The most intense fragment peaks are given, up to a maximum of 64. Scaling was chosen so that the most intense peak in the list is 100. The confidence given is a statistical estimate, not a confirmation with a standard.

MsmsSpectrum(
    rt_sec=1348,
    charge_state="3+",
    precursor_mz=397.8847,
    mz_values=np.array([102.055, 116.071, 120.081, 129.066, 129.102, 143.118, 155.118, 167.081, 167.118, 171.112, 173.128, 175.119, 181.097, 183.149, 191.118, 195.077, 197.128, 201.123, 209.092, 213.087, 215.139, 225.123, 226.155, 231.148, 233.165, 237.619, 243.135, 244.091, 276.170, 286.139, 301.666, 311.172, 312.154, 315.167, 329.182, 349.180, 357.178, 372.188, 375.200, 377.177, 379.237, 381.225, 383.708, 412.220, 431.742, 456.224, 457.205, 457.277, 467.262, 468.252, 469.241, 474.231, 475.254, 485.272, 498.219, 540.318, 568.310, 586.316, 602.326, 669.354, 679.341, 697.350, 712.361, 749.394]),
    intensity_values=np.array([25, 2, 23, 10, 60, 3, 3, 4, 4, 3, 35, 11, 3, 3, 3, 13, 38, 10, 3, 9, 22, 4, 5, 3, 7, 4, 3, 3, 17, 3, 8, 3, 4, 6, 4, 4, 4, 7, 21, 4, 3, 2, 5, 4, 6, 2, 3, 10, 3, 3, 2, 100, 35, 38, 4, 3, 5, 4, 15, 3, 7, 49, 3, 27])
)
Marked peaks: 175.12 y1 +R, 377.18 y3 +SD, 474.23 y4 +P, 237.62 y4²⁺, 602.33 y5 +K, 301.67 y5²⁺, 749.39 y6 +F, 375.20 y6²⁺, 431.74 y7²⁺ +I, 475.25 y8²⁺ +S, 243.14 b2 +EI, 456.22 y4-H2O, 457.21 y4-NH3, 225.12 b2-H2O, 312.15 b3-H2O, 102.06 a1, 215.14 a2, 173.13 IS-CO internal, 201.12 IS internal, 226.16 KP internal, 276.17 FK internal, 120.08 imm(F)
Proposed peptide: EISIFKPSDR, probability 0.99
Chemical formula: C53H86N14O17; Explained intensity: 52%; Bond coverage: 7 of 9; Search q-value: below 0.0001; Protein match: Succinate CoA transferase (Amuc_0206, B2UMA1); Measured neutral mass: 1190.632 Da

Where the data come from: This sample is of Akkermansia muciniphila ATCC BAA-835 origin. Sample details: strain: MucT (ATCC BAA-835); material: cells; medium: basal medium; treatment: vehicle control; time: 21 h. Proteins were subjected to digestion with trypsin. Recorded with HCD fragmentation (instrument: Orbitrap Exploris 480).